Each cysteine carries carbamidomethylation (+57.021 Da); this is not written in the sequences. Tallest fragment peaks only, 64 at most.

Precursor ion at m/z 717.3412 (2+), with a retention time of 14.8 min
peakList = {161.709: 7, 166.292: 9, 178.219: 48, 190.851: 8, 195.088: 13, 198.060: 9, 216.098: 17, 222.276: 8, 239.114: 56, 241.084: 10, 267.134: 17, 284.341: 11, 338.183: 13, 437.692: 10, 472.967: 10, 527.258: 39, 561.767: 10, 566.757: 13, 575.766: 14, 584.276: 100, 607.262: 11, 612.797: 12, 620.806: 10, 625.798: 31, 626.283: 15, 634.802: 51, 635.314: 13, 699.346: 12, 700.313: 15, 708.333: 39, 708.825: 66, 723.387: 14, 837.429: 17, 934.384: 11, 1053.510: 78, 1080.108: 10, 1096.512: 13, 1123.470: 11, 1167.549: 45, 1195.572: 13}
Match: THVRTQNSENTF [confident]
Elemental formula: C59H92N20O22 | Monoisotopic mass: 1432.6695 Da | Intensity explained: 72% | Bonds covered: 7 of 11 | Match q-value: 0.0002 | Measured neutral mass: 1432.668 Da | Cleavage: one end was not made by the enzyme | Order taken from the database: T1-H2, R4-Q6, S8-E9
Interpreted peaks:
int(NT) 216.098
b2 239.114
y2 267.134
b3 338.183
b9^2 527.258
b10-NH3^2 575.766
b10^2 584.276
b11-H2O^2 625.798
b11-NH3^2 626.283
b11^2 634.802
b11^2 M+1 635.314
parent-H2O^2 708.333
parent-NH3^2 708.825
b6 723.387
b7 837.429
b9 1053.510
y9 1096.512
b10 1167.549
y10 1195.572

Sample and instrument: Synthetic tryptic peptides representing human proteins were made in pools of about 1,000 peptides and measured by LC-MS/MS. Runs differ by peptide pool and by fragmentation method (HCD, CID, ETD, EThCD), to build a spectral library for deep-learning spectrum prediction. The sample: run type: standard; material: synthetic tryptic peptide pool. The measurements used Orbitrap Fusion ETD as the mass spectrometer and HCD for fragmentation. No biological sample was used; the peptides were synthesised.